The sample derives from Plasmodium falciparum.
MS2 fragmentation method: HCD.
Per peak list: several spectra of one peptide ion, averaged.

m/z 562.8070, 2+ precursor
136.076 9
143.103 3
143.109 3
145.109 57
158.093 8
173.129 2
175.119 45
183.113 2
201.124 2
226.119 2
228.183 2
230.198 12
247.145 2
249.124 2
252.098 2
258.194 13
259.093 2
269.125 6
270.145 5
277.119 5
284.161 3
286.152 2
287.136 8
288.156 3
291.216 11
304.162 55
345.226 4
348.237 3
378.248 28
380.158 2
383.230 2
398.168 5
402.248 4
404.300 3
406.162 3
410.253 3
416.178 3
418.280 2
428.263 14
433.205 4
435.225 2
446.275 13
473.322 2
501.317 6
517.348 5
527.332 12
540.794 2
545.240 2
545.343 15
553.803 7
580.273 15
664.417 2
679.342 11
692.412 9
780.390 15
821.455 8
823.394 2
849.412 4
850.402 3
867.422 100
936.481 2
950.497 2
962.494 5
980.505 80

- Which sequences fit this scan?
  [iTRAQ4plex]-ISTVFEER, probability 0.99

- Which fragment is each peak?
  867.422 -> y7, 145.109 -> intact tag, 304.162 -> y2, 175.119 -> y1, 545.343 -> b4, 780.390 -> y6, 580.273 -> y4, 428.263 -> b3-H2O, 258.194 -> b1, 446.275 -> b3, 527.332 -> b4-H2O, 230.198 -> a1, 679.342 -> y5, 692.412 -> b5, 821.455 -> b6, 287.136 -> y2-NH3, 158.093 -> y1-NH3, 553.803 -> precursor-H2O++, 517.348 -> a4, 277.119 -> int FE, 270.145 -> int STV-H2O, 849.412 -> y7-H2O, 433.205 -> y3, 345.226 -> b2, 850.402 -> y7-NH3, 288.156 -> int STV, 406.162 -> int FEE, 416.178 -> y3-NH3, 950.497 -> b7, 201.124 -> int TV, 286.152 -> y2-H2O, 664.417 -> a5, 435.225 -> int STVF, 247.145 -> int VF, 259.093 -> int EE, 418.280 -> a3, 173.129 -> int TV-CO, 249.124 -> int FE-CO, 183.113 -> int TV-H2O

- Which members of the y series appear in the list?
  y1, y2, y3, y4, y5, y6 and y7.